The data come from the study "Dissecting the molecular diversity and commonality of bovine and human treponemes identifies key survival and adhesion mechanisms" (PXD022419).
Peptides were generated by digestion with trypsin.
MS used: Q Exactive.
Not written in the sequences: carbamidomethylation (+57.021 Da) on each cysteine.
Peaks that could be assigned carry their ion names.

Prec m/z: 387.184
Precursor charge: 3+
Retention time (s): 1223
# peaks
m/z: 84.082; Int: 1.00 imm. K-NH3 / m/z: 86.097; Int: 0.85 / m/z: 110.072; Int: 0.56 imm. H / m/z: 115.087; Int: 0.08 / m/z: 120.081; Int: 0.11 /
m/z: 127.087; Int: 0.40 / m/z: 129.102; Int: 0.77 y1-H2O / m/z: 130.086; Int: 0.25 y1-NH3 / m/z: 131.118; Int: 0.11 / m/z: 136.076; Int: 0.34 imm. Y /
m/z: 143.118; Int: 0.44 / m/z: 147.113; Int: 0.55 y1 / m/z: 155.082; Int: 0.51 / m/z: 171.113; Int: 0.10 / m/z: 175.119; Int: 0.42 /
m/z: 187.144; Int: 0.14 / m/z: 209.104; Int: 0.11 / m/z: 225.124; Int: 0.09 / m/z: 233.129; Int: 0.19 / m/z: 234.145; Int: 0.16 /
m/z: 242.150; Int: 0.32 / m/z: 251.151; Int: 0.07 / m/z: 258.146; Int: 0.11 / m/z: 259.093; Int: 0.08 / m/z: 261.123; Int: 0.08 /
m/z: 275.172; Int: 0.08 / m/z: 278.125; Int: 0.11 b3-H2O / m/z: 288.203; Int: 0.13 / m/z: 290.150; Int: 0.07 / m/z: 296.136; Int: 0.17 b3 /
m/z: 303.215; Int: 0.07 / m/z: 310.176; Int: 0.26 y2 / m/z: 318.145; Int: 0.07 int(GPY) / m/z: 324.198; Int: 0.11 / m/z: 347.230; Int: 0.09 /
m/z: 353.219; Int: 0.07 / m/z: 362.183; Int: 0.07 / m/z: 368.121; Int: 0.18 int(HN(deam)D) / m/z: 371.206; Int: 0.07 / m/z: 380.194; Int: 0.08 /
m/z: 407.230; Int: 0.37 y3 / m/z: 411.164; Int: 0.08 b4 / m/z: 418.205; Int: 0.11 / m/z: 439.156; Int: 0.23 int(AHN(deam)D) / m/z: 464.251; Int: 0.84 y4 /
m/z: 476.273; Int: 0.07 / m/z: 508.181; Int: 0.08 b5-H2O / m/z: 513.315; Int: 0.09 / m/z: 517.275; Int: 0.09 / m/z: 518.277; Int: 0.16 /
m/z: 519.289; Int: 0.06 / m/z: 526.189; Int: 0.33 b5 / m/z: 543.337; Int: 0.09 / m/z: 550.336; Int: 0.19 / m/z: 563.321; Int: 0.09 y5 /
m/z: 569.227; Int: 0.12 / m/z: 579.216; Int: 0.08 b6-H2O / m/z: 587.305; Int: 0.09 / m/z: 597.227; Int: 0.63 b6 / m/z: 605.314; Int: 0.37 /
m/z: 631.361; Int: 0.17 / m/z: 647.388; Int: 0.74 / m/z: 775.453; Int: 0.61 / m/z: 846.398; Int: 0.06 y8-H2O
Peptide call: SAHN(deam)DAVGPYK
Probability: 0.98
Elemental formula: C50H74N14O18; Calculated monoisotopic mass: 1158.5306 Da; Cleavages seen: 8 of 10; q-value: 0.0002; Precursor neutral mass: 1158.530 Da; Order not shown by the fragments: S1-H3